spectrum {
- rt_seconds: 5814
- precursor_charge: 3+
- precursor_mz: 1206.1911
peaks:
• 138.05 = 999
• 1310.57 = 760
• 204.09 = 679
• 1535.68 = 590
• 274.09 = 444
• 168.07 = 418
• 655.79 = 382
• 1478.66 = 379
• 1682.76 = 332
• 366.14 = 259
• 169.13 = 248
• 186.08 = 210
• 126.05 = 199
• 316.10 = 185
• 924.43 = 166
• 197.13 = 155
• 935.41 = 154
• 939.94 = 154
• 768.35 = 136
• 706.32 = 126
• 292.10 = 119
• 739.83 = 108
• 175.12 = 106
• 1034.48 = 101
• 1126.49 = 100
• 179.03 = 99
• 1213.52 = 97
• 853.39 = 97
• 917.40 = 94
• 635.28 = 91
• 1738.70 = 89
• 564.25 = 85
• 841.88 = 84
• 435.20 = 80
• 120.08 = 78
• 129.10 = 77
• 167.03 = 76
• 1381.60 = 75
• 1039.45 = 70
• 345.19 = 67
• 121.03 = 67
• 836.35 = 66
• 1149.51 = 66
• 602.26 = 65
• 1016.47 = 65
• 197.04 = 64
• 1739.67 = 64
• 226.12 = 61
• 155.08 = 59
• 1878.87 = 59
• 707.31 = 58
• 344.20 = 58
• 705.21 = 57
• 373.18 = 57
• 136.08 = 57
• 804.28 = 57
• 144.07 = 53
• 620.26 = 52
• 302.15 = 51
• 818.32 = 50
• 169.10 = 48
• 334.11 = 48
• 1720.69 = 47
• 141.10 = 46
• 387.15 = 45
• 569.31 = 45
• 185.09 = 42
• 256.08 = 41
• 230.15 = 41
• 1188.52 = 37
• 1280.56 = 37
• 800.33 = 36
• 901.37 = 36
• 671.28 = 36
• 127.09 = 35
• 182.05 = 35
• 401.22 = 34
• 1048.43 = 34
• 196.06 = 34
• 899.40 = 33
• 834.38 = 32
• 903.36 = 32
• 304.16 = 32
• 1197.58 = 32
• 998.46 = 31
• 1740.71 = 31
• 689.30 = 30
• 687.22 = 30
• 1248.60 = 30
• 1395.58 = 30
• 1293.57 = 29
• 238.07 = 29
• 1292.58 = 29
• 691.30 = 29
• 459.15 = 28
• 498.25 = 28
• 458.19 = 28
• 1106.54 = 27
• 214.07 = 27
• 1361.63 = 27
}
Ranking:
  TTGC[+57.0215]SLSEVVDMDGDGNPVFGPAPSSDAFAAEMER: 0.99
Calculated mass: 3615.5440 Da
Precursor error: +2.1 ppm
Protein: Vitellogenin domain-containing protein (apobb.1, A0A8C4GX89)
Residues the ladder does not order: T1-L6, G14-N17, P18-V19
Ions assigned: 1310.57 [y12]; 1535.68 [y15]; 655.79 [y12++]; 1478.66 [y14]; 1682.76 [y16]; 169.13 [PV-CO internal]; 924.43 [y8]; 197.13 [PV internal]; 935.41 [b9]; 939.94 [y18++]; 768.35 [y15++]; 706.32 [y6]; 739.83 [y14++]; 175.12 [y1]; 1034.48 [b10]; 1126.49 [y10]; 1213.52 [y11]; 853.39 [y7]; 917.40 [b9-H2O]; 635.28 [y5]; 1738.70 [b17]; 564.25 [y4]; 841.88 [y16++]; 435.20 [y3]; 120.08 [F immonium]; 1381.60 [y13]; 1039.45 [y9]; 836.35 [b8]; 1149.51 [b11]; 602.26 [b6-H2O]; 1016.47 [b10-H2O]; 226.12 [GPA internal]; 155.08 [GP internal]; 1878.87 [y18]; 707.31 [b7]; 344.20 [PVF internal]; 620.26 [b6]; 302.15 [FGP internal]; 818.32 [b8-H2O]; 169.10 [PA internal]; 1720.69 [b17-H2O]; 141.10 [PA-CO internal]; 387.15 [PSSD internal]; 569.31 [PVFGPA internal]; 185.09 [b2-H2O]; 1280.56 [b12]; 127.09 [GP-CO internal]; 401.22 [PVFG internal]; 304.16 [y2]; 689.30 [b7-H2O]; 1395.58 [b13]; 691.30 [y13++]; 458.19 [PSSDA internal]

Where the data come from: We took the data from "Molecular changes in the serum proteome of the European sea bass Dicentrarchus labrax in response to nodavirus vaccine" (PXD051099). Derived from Dicentrarchus labrax. Sample details: material: blood serum. Enzymatic digestion was performed using trypsin. Measured on Orbitrap Exploris 480.